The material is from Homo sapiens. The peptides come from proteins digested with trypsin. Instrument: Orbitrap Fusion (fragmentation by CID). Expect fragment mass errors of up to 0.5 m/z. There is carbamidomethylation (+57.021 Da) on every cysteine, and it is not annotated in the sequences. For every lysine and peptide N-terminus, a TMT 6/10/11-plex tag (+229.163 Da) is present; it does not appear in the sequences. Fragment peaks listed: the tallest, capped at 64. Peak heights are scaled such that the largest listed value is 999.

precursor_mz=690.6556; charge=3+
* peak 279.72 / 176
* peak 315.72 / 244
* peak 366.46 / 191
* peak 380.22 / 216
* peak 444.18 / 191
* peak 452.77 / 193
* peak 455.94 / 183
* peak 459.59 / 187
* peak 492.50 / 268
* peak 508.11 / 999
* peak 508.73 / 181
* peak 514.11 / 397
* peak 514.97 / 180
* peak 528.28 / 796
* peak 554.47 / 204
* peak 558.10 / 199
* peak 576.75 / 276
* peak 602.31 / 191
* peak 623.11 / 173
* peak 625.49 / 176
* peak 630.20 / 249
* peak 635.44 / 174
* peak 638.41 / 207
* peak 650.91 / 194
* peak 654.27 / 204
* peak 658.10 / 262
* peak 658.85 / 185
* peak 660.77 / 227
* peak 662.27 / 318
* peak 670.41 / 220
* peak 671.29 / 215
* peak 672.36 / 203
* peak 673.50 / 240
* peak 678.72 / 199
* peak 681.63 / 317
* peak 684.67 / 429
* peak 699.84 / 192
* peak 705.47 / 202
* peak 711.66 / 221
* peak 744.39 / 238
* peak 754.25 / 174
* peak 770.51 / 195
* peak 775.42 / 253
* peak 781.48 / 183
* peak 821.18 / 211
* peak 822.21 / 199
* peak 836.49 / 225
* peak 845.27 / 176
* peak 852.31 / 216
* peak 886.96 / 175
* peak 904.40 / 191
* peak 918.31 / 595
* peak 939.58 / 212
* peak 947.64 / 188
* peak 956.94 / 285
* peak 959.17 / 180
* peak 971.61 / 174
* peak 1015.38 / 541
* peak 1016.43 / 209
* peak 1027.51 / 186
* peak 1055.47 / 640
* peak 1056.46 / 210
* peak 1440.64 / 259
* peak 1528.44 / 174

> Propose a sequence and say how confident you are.
ERDEAGPAPPCMMHSR [firm, 99%]

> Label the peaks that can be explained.
821.18	y6
918.31	y7
459.59	y7++
1015.38	y8
508.11	y8++
1440.64	y13
630.20	b3
315.72	b3++
380.22	b4++
444.18	b6++
1055.47	b8
528.28	b8++
576.75	b9++
625.49	b10++
705.47	b11++
836.49	b13++
939.58	b15-H2O++
602.31	a3
684.67	precursor-H2O+++
1016.43	y8 isotope
1056.46	b8 isotope

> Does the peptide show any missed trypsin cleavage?
Number missed: 1, directly after R2.

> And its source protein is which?
Tubulointerstitial nephritis antigen-like (TINAGL1, Q9GZM7), residues 299 to 314.